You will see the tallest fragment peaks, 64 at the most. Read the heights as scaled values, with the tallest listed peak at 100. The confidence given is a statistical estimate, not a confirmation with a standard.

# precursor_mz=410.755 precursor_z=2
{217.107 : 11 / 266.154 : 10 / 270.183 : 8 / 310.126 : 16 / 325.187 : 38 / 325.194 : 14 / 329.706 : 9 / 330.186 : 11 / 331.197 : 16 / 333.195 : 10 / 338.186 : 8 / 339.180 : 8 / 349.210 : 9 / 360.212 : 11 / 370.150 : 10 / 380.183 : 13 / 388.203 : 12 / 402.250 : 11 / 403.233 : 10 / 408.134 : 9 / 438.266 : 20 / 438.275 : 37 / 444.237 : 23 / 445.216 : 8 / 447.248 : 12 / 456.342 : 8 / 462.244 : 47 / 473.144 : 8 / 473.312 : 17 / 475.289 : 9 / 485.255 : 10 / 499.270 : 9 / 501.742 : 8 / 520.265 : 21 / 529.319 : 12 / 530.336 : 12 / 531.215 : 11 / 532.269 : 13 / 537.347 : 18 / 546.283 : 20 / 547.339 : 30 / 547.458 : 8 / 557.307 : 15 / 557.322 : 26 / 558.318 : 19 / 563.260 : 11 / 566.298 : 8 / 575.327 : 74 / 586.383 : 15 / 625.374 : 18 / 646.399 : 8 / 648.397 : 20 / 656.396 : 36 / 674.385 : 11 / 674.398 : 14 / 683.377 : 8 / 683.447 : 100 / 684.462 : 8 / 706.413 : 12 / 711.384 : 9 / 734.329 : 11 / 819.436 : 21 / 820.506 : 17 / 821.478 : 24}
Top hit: HPINLVK
Certainty: 99%
Other possibilities: none
Formula: C38H65N11O9; Share of listed intensity explained: 42%; Taxon: Chryseobacterium nematophagum; Precursor neutral mass: 819.495 Da; Order not fixed by the main ion series: none
Assigned peaks: 217.107 b2-H2O+ | 325.187 internal-PIN | 330.186 b3-H2O+ | 402.250 precursor-NH3++ | 444.237 b4-H2O+ | 445.216 b4-NH3+ | 462.244 b4+ | 473.312 y4+ | 557.322 b5-H2O+ | 575.327 b5+ | 586.383 y5+ | 646.399 a6+ | 656.396 b6-H2O+ | 674.398 b6+ | 683.447 y6+ | 820.506 precursor+

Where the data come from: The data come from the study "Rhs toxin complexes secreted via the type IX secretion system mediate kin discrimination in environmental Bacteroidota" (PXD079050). The sample comes from Chryseobacterium nematophagum. Proteolysis: trypsin. Data were collected on timsTOF HT.